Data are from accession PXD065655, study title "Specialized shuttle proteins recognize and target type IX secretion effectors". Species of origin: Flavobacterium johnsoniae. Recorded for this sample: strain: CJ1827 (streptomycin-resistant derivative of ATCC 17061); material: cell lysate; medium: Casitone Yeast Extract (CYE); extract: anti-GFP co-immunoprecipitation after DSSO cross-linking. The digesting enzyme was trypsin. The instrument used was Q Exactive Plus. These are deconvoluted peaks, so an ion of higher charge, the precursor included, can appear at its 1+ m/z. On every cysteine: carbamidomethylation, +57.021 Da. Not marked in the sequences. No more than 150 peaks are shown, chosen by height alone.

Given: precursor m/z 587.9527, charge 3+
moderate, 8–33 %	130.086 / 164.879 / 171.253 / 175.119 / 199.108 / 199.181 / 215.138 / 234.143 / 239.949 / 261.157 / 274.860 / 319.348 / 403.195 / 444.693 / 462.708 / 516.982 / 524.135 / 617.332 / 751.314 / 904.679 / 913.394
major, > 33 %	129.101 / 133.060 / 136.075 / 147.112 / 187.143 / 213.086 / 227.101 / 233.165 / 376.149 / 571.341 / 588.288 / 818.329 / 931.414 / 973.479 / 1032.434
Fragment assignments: y1 +K at 147.112 | y2 +S at 234.143 | y6 at 751.314 | y7 2+ +H at 444.693 | y9 +SG at 1032.434 | b5 at 617.332 | y1-H2O at 129.101 | y1-NH3 at 130.086 | PDY internal at 376.149 | Imm-Y at 136.075
ID: KPDYIISGHDDWTSK
Reliability: 90%
PTMs: none; Share of listed intensity explained: 35%; Neutral mass: 1760.836 Da